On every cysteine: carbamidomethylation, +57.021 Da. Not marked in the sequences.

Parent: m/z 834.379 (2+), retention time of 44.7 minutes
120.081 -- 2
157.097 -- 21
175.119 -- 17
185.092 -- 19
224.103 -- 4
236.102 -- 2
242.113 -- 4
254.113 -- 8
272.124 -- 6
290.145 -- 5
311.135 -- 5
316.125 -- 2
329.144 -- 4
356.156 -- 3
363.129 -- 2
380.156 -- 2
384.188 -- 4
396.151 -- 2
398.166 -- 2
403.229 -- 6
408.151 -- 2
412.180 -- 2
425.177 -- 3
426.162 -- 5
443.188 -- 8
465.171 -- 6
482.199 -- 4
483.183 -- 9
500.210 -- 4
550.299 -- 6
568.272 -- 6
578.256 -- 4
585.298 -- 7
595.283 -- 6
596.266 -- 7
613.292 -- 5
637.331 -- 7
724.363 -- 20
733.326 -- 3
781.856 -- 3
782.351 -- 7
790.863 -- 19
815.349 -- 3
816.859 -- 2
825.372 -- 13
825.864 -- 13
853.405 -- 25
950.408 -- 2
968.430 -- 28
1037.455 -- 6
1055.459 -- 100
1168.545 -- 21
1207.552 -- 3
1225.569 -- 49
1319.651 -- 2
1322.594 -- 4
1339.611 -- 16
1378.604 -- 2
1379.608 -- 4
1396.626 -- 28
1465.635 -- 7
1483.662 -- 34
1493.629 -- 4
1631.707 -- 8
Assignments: y9 1055.459; y11 1225.569; y14 1483.662; y8 968.430; y13 1396.626; y7 853.405; y10 1168.545; a2 157.097; y6 724.363; y15²⁺ 790.863; b2 185.092; y1 175.119; y12 1339.611; precursor-NH3²⁺ 825.864; precursor-H2O²⁺ 825.372; b6-NH3 483.183; b5 443.188; b3-H2O 254.113; b7-NH3 596.266; y5 637.331; y14-H2O 1465.635; y15-NH3²⁺ 782.351; a7 585.298; b7-H2O 595.283; y4 550.299; y3 403.229; y9-H2O 1037.455; b3 272.124; y2 290.145; b7 613.292; b5-NH3 426.162; b4-H2O 311.135; b6 500.210; y12-NH3 1322.594; b4 329.144; b6-H2O 482.199; internal PSG 242.113; internal PSG-H2O 224.103; b15 1493.629; y13-NH3 1379.608; internal PSGN 356.156; y11-H2O 1207.552; y15-H2O²⁺ 781.856; y14-H2O²⁺ 733.326; b5-H2O 425.177; b9 815.349; y8-H2O 950.408; internal SGNG 316.125; immonium F 120.081; b14 1378.604
First choice: SPSGNGLSDESSFLDR (confidence 0.99)
Modifications: none
Formula: C68H106N20O29
Monoisotopic mass: 1666.7435 Da
Cleavages seen: 15 of 15
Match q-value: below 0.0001
Protein match: MAP kinase kinase kinase (SMACR_02801, A0A8S9A2N4)
Species: Sordaria macrospora
Neutral mass: 1666.743 Da
Order taken from the database: none

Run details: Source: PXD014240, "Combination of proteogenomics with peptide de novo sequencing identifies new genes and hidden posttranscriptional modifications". This sample is of Sordaria macrospora origin. Sample conditions: strain: R19027 (wild type); genotype: wild type; genome: PRJNA391581; material: mycelium; time: 7 days; medium: BMM liquid medium; method: trypsin digestion, pH 8. Enzyme used for proteolysis: trypsin.